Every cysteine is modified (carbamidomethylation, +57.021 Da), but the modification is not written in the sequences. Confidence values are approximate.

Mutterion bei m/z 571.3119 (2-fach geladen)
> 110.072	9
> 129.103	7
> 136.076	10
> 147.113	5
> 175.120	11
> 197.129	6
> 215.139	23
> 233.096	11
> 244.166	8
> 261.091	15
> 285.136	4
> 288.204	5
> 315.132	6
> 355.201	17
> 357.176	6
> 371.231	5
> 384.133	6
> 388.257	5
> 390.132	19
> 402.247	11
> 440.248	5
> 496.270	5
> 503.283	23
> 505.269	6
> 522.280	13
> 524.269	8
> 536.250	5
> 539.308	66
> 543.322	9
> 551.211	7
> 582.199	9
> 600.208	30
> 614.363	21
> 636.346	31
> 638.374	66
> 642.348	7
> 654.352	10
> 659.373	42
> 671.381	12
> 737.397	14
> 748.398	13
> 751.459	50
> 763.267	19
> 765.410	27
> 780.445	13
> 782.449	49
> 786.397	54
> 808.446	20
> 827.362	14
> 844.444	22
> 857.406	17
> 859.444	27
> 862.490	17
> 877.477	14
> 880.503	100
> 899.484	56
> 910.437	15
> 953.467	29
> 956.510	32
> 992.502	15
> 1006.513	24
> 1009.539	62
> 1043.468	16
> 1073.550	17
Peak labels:
129.103	y1-H2O
147.113	y1
215.139	a2
244.166	y2
355.201	y3-H2O
543.322	y5
654.352	y6-NH3
671.381	y6
786.397	y7
899.484	y8
Call: EIIDQAVEPK - strong
Molecular formula: C50H84N12O18
Theoretical neutral mass: 1140.6027 Da
Share of listed intensity explained: 16%
From protein: DnaJ domain-containing protein (BN1205_073760, B9PKL4)
Position in protein: 299-308
Species: Toxoplasma gondii
Residues whose order the peaks leave open: E1-I2, A6-E8
Likely interfering peptide: MEELVHNIR, charge 2, m/z 570.80; its peaks: y1 175.120, b2 261.091, y2 288.204, b3 390.132, y3 402.247, y4 539.308, y5 638.374, y6 751.459, y7 880.503, y8 1009.539

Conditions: The study covers Homo sapiens and Toxoplasma gondii RH. Conditions of this sample: strain: RH AP2XII-1 mAID / AP2XI-2 mAID; material: infected human foreskin fibroblast cells; genotype: AP2XII-1 and AP2XI-2 conditional double knockdown (auxin-inducible degron); treatment: indole-3-acetic acid (AP2 depletion); time: 48 h; medium: DMEM with 10% fetal bovine serum. Digestion enzyme: trypsin. Note that the instrument was Q Exactive HF.